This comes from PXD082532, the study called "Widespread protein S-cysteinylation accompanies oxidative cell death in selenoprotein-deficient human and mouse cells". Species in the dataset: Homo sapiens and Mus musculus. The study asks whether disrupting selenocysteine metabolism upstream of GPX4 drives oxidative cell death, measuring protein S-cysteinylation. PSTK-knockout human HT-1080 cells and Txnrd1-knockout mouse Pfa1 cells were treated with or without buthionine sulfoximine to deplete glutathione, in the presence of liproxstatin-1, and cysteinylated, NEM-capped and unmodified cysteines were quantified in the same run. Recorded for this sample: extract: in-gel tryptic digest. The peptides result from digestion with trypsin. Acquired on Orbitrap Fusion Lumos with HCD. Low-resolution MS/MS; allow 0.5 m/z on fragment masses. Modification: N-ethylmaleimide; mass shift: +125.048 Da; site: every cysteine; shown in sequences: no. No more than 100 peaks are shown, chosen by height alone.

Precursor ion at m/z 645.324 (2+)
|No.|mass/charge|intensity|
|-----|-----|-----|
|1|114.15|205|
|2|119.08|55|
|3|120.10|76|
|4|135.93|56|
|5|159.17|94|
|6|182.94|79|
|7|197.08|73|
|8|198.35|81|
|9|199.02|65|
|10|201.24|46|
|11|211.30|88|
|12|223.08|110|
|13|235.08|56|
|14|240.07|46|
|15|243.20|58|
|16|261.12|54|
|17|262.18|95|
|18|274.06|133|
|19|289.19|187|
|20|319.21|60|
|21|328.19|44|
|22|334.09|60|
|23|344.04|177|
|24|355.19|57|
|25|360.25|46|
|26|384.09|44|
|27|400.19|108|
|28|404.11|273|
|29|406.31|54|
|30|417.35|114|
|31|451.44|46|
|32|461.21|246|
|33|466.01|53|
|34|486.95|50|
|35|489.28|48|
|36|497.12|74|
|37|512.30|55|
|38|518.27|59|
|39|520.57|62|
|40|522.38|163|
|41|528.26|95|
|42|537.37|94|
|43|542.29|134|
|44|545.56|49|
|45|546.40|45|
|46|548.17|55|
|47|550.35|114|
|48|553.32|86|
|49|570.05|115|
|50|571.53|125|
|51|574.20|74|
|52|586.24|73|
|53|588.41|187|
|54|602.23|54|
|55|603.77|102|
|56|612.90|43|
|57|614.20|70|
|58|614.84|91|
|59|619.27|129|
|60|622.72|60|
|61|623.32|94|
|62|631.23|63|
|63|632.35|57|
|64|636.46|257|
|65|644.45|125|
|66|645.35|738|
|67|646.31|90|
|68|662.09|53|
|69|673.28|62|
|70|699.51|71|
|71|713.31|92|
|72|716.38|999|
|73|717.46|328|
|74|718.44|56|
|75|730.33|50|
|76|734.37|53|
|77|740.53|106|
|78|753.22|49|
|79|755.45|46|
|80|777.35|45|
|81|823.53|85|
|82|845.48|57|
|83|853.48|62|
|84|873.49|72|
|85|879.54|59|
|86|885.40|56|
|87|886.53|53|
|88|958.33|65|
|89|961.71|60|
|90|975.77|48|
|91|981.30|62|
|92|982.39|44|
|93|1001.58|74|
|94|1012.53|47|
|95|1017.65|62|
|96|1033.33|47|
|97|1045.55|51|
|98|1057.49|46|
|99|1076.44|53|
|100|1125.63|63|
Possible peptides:
- [Acetyl]-VFDGIPPPYDK (fairly high)
Formula: C62H88N12O18 | Explained intensity: 32% | Bonds covered: 7 of 10 | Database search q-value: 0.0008 | Measured neutral mass: 1288.633 Da
Peak annotations:
716.38,y6
717.46,y6 isotope
404.11,b3
636.46,p-18(2+)
461.21,b4
114.15,a1
289.19,b2
522.38,y4
619.27,y5
262.18,y2
120.10,immonium F
1001.58,y9
574.20,b5
1125.63,b10-18
261.12,a2